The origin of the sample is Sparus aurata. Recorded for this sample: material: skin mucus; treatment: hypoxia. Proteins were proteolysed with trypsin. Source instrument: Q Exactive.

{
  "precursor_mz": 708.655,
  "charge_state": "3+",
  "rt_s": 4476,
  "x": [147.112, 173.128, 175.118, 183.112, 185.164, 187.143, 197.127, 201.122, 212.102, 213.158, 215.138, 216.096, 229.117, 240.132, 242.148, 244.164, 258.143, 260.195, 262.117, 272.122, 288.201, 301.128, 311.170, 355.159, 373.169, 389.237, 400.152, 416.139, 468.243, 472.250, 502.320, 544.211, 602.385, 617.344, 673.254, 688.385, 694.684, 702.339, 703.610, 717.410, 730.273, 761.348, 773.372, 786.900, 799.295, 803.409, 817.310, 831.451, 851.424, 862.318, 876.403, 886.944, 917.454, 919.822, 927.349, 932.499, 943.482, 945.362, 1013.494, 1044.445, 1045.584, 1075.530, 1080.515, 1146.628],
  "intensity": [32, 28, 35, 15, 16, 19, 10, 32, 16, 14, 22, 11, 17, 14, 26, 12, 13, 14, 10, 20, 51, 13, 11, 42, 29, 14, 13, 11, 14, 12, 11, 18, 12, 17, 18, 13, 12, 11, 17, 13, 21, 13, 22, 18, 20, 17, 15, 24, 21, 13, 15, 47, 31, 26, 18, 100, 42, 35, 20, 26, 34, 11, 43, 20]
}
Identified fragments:
ion	m/z
y1 +K	147.112
y3 +LE	389.237
y4 +I	502.320
y5 +D	617.344
y6 +A	688.385
y7 +D	803.409
y8 +N	917.454
y9 +Y	1080.515
b2 +HY	301.128
b4 +NE	544.211
b5 +E	673.254
b6 +G	730.273
b7 +S	817.310
b8 +Q	945.362
y2-H2O	258.143
b7-H2O	799.295
b7-H2O 2+	400.152
b8-H2O	927.349
int(NDAD)	416.139
ID: HYNEEGSQVYNDADILEK, confident, 99%
PTMs: none | Formula: C91H134N24O35 | Theoretical neutral mass: 2122.9443 Da | Backbone bonds with an ion: 14 of 17 | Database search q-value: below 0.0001 | Measured neutral mass: 2122.943 Da